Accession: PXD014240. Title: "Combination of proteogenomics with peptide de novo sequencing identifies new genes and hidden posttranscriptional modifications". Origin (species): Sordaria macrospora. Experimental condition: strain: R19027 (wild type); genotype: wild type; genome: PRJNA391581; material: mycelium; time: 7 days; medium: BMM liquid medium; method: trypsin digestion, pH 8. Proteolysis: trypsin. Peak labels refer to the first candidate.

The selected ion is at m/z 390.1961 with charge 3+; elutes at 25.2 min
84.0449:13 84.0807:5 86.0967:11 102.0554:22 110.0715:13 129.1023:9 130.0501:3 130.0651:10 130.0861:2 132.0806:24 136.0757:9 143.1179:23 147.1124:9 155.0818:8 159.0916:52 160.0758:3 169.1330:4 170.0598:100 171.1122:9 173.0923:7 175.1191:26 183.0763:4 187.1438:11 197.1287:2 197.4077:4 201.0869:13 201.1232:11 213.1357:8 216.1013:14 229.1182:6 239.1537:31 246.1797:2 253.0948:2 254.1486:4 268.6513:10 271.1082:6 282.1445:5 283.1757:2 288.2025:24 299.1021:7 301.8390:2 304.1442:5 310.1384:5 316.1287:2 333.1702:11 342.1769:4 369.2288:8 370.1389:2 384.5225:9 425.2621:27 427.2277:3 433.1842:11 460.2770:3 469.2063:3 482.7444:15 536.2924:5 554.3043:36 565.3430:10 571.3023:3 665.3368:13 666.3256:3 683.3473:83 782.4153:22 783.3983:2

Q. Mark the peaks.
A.
| m/z | ion |
|---|---|
| 175.1191 | y(1) |
| 288.2025 | y(2) |
| 425.2621 | y(3) |
| 213.1357 | y(3)^2 |
| 554.3043 | y(4) |
| 683.3473 | y(5) |
| 342.1769 | y(5)^2 |
| 782.4153 | y(6) |
| 427.2277 | y(7)^2 |
| 316.1287 | b(2) |
| 536.2924 | y(4)-H2O |
| 268.6513 | y(4)-H2O^2 |
| 665.3368 | y(5)-H2O |
| 666.3256 | y(5)-NH3 |
| 333.1702 | y(5)-H2O^2 |
| 482.7444 | y(8)-H2O^2 |
| 384.5225 | p-NH3^3 |
| 143.1179 | internal AV-CO |
| 171.1122 | internal AV |
| 173.0923 | internal EA-CO |
| 183.0763 | internal EA-H2O |
| 201.0869 | internal EA |
| 201.1232 | internal VE-CO |
| 229.1182 | internal VE |
| 84.0449 | immonium E-H2O |
| 86.0967 | immonium L/I |
| 102.0554 | immonium E |
| 110.0715 | immonium H |
| 159.0916 | immonium W |

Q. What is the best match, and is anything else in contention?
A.
1) WEAVEEHLR - 99%

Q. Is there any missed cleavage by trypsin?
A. No site was missed.

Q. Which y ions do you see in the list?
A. y1, y2, y3, y4, y5, y6 and y7.